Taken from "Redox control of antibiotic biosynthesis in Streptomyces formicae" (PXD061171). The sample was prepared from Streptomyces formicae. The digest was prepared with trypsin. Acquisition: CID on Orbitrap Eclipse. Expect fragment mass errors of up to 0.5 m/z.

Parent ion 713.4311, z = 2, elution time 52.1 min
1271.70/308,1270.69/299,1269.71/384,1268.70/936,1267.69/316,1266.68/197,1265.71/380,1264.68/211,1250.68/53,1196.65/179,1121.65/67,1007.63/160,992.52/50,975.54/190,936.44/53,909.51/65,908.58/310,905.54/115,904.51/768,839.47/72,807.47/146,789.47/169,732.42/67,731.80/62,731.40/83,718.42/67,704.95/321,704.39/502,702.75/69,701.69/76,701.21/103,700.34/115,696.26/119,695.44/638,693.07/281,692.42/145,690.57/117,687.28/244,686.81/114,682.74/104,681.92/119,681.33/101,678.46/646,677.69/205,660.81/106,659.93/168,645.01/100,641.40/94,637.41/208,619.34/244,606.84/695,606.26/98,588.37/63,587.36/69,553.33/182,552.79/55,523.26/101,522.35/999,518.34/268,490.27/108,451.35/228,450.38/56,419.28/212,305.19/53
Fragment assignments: 522.35 is y2, 904.51 is b6, 704.39 is parent-H2O++, 908.58 is y6, 518.34 is b2, 619.34 is b3, 451.35 is y1, 419.28 is b1, 637.41 is y3, 975.54 is b7, 789.47 is b5, 1007.63 is y7, 807.47 is y5, 905.54 is b6 M+1, 490.27 is a2, 523.26 is y2 M+1, 718.42 is b4, 909.51 is y6 M+1
ID: [+304.2071]-NVTVADAK[+304.2071]
Posterior probability: 99%
Modifications: a TMTpro tag on the N-terminus and a TMTpro tag on K8; Molecular formula: C50[13C]14H110N12[15N]4O19; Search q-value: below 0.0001; From protein: L,D-TPase catalytic domain-containing protein (KY5_6694c, A0A291QJF9); Protein positions: 77-84; Taxon: Streptomyces formicae; Measured neutral mass: 1424.848 Da; Stretches of unproven order: none